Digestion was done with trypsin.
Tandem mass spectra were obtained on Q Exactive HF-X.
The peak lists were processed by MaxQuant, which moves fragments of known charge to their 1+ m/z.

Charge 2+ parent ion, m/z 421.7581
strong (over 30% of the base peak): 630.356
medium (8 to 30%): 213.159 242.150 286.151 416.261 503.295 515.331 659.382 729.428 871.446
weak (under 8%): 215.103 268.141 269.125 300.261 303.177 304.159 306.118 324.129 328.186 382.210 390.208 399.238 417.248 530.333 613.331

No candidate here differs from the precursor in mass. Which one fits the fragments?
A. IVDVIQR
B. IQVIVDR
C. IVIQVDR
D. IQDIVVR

A.

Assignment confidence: confident
Matched peaks: y(2) 303.177, y(3) 416.261, y(4) 515.331, y(5) 630.356, y(6) 729.428, b(2) 213.159, b(3) 328.186, y(2)-NH3 286.151, y(3)-NH3 399.238, y(5)-NH3 613.331, int VD 215.103, int IQ 242.150